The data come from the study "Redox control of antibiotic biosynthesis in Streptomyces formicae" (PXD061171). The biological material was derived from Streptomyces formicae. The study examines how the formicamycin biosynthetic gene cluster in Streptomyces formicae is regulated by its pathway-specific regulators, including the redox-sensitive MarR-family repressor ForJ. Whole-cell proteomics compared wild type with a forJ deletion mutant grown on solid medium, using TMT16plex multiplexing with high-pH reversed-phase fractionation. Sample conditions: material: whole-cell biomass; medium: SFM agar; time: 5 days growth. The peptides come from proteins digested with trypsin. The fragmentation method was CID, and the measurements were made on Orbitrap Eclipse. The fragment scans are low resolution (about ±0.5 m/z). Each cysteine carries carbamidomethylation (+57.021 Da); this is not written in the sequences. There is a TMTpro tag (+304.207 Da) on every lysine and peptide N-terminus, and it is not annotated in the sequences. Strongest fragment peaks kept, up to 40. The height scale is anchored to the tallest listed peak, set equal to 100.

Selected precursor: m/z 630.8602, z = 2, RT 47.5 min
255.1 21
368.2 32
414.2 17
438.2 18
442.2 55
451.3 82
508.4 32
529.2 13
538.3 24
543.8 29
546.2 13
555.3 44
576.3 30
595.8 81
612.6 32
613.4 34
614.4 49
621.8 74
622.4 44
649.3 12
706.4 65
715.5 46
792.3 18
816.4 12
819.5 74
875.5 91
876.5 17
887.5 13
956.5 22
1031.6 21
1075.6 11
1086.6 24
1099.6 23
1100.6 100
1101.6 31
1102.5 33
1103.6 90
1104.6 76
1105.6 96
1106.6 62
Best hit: HLGGFAQAR - firm
Formula: C50[13C]7H90N16[15N]2O14 | Calculated mass: 1259.7059 Da | Mass error: -0.1 ppm | Explained intensity: 29% | Bonds covered: 7 of 8 | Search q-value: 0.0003 | From protein: Aminodeoxychorismate lyase (KY5_2538, A0A291Q7P6) | Species: Streptomyces formicae | Measured neutral mass: 1259.706 Da
Peaks accounted for:
621.8,precursor-18^2+
819.5,y8
706.4,y7
442.2,b1
555.3,b2
508.4,b7^2+
543.8,b8^2+
538.3,b2-17
1086.6,b8
414.2,a1
887.5,b6
816.4,b5
649.3,y6